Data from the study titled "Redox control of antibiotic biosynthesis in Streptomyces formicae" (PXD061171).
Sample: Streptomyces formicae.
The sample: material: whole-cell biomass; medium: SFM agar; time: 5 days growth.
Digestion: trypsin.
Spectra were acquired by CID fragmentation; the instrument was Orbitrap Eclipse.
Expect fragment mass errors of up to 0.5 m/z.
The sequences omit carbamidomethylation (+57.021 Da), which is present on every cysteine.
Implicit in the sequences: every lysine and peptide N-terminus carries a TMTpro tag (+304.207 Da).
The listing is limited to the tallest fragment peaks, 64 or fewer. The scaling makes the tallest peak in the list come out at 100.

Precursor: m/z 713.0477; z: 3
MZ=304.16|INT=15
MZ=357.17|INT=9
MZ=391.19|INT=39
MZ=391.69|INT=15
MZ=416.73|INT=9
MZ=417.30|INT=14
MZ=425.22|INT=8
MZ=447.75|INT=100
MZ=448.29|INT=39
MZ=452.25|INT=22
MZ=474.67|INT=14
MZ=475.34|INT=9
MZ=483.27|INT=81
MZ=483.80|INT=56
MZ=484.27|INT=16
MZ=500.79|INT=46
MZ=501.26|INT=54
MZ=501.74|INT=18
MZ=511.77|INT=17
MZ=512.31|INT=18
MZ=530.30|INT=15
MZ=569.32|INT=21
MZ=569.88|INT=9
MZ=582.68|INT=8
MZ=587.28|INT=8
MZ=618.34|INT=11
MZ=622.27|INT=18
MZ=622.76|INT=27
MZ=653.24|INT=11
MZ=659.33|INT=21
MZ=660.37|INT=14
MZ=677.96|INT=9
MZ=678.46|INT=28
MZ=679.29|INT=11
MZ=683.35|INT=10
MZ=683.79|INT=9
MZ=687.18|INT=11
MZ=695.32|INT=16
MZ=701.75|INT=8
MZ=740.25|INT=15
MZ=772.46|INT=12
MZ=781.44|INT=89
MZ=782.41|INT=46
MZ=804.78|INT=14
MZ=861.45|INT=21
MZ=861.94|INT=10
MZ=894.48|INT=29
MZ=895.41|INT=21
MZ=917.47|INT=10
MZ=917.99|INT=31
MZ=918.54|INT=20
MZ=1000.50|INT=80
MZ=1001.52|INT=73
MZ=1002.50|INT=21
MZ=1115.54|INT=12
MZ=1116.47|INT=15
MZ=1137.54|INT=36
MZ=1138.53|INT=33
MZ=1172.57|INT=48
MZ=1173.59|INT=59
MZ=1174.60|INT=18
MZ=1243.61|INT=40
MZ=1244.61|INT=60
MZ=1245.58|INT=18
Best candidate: FSNQIAGDPMIELIER 70% or FSNQIAGDPMIELLER 30%
The I/L forms fit the peaks equally well.
Observed mass: 2136.121 Da
Peaks accounted for under the best match: b_4+ at 781.44, y_8+ at 1000.50, y_8++ at 501.26, y_10+ at 1172.57, b_4+ iso1 at 782.41, y_11+ at 1243.61, b_8+ at 1137.54, b_8+ iso1 at 1138.53, b_14++ at 917.99, b_5+ at 894.48, y_11++ at 622.76, b_1+ at 452.25, b_5+ iso1 at 895.41, b_8++ at 569.32, y_5+ at 659.33, y_4-H2O+ at 512.31, y_2+ at 304.16, y_4+ at 530.30, y_3+ at 417.30, y_6+ at 772.46, y_9+ at 1115.54, b_3+ at 653.24, b_10++ at 683.35, y_10++ at 587.28